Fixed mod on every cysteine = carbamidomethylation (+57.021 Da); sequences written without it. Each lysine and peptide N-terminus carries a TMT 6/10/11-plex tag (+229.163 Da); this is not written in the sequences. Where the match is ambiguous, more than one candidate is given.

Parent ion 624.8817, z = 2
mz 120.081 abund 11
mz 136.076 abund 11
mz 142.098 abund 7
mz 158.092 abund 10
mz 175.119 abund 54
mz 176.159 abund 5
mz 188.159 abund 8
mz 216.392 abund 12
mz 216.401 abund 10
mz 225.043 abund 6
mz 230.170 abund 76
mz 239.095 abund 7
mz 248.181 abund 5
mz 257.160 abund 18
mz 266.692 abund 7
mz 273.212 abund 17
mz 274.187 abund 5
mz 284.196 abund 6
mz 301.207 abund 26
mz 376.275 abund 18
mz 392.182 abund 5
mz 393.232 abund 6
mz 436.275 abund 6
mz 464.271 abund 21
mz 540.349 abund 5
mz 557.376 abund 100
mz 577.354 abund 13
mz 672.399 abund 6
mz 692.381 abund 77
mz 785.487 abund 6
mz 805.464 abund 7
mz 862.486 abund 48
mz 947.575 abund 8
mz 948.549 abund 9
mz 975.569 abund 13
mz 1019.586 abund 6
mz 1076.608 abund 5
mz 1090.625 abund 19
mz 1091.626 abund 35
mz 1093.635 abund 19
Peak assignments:
175.119  y1
274.187  y2
557.376  y5
672.399  y6
785.487  y7
948.549  y8
301.207  b1
464.271  b2
577.354  b3
692.381  b4
805.464  b5
862.486  b6
975.569  b7
158.092  y1-NH3
257.160  y2-NH3
540.349  y5-NH3
273.212  a1
436.275  a2
947.575  a7
284.196  IGL internal
392.182  YLD internal
136.076  imm Y
230.170  whole tag
Candidates: {"AYLDIGLVR": "very strong, 99%"}
Formula: C55[13C]4H98N13[15N]O15; Explained intensity: 75%; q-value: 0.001; Neutral mass: 1247.749 Da; Order not fixed by the main ion series: none

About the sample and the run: The sample was obtained from Haliotis discus hannai. Protease for the digest: trypsin. The fragmentation method was HCD, and the measurements were made on LTQ FT.